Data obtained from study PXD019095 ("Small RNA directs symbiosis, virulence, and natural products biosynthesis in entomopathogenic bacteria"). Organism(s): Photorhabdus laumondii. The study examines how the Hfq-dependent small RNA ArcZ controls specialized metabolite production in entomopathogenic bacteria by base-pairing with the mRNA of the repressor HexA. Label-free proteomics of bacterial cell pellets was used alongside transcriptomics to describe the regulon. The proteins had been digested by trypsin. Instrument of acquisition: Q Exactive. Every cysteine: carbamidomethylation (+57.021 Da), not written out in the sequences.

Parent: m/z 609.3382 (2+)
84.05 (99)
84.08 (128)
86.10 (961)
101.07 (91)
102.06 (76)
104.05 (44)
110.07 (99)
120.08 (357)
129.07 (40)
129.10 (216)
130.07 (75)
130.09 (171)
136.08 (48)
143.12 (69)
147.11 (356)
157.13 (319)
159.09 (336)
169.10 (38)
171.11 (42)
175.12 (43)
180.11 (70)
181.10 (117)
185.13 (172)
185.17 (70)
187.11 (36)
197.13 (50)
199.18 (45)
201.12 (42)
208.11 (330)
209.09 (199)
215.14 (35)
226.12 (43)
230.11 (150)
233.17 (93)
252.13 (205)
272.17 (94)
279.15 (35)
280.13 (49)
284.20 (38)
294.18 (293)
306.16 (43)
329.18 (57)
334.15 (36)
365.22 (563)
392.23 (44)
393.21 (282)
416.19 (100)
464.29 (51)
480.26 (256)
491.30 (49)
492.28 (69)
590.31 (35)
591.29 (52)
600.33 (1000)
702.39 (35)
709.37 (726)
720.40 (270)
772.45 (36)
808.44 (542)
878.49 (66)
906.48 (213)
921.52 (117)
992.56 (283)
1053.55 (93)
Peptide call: QPALVTQWFK
Reliability: near certain
Calculated mass: 1216.6604 Da | Precursor error: +1.2 ppm | Intensity explained: 81% | Backbone bonds with an ion: 7 of 9 | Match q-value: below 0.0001 | Protein: 1-(5-phosphoribosyl)-5-[(5-phosphoribosylamino)methylideneamino] imidazole-4-carboxamide isomerase 1 (hisA1, Q7N6I4) | Protein's organism: Photorhabdus laumondii | Residues whose order the peaks leave open: Q1-P2, T6-Q7
Annotated peaks:
84.05 (99) = immonium Q-17
84.08 (128) = immonium K-17
86.10 (961) = immonium L/I
101.07 (91) = a1
102.06 (76) = none
104.05 (44) = none
110.07 (99) = none
120.08 (357) = immonium F
129.07 (40) = none
129.10 (216) = y1-18
130.07 (75) = none
130.09 (171) = y1-17
136.08 (48) = none
143.12 (69) = none
147.11 (356) = y1
157.13 (319) = internal AL-28
159.09 (336) = immonium W
169.10 (38) = internal PA
171.11 (42) = none
175.12 (43) = none
180.11 (70) = none
181.10 (117) = none
185.13 (172) = internal AL
185.17 (70) = none
187.11 (36) = none
197.13 (50) = none
199.18 (45) = none
201.12 (42) = internal VT
208.11 (330) = b2-18
209.09 (199) = b2-17
215.14 (35) = none
226.12 (43) = b2
230.11 (150) = internal TQ
233.17 (93) = none
252.13 (205) = none
272.17 (94) = none
279.15 (35) = b3-18
280.13 (49) = b3-17
284.20 (38) = internal ALV
294.18 (293) = y2
306.16 (43) = internal WF-28
329.18 (57) = internal VTQ
334.15 (36) = internal WF
365.22 (563) = none
392.23 (44) = b4-18
393.21 (282) = b4-17
416.19 (100) = internal TQW
464.29 (51) = none
480.26 (256) = y3
491.30 (49) = b5-18
492.28 (69) = b5-17
590.31 (35) = y4-18
591.29 (52) = y4-17
600.33 (1000) = prec-18^2
702.39 (35) = none
709.37 (726) = y5
720.40 (270) = b7-18
772.45 (36) = none
808.44 (542) = y6
878.49 (66) = none
906.48 (213) = b8-18
921.52 (117) = y7
992.56 (283) = y8
1053.55 (93) = b9-18